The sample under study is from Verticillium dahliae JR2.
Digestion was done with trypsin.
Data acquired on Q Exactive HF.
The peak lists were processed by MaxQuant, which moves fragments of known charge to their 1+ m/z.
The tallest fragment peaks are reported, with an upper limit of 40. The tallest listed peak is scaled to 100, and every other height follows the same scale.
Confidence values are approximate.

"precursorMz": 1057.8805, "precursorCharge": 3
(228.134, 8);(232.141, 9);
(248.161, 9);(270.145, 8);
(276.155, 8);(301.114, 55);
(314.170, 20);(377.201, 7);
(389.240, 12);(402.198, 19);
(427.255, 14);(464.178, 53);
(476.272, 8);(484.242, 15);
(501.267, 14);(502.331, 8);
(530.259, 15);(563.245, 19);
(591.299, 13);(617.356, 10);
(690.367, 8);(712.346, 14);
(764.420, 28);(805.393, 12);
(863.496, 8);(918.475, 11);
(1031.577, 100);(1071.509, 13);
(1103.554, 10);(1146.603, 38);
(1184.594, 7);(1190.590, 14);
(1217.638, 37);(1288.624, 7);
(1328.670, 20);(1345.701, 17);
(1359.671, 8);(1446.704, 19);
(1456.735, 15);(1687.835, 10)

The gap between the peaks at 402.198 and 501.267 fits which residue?
It works out to 99.069, which fits valine (V) (residue mass 99.068).

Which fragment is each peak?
[(276.155, "y2"), (389.240, "y3"), (617.356, "y5"), (764.420, "y6"), (863.496, "y7"), (1031.577, "y9"), (1146.603, "y10"), (1217.638, "y11"), (1345.701, "y12"), (402.198, "b4"), (501.267, "b5"), (1071.509, "b10"), (1184.594, "b11"), (1328.670, "y12-NH3"), (1456.735, "y13-NH3"), (270.145, "b3-H2O"), (484.242, "b5-NH3"), (228.134, "LN internal"), (530.259, "PAVFD internal")]

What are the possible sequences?
SSLNVEGQQQLLSSNLQQADPAVFDIIEK
Confidence in the match: 99%
Other candidates: none

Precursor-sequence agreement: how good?
Theory gives m/z 1057.8771; the error is then +3.2 ppm.

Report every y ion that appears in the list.
y2, y3, y5, y6, y7, y9, y10, y11 and y12.

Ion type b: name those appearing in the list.
b4, b5, b10 and b11.

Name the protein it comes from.
Serine hydroxymethyltransferase (BJF96_g990, A0AA44WR76), residues 48 to 76; the same sequence is also encoded elsewhere (other genes: 1).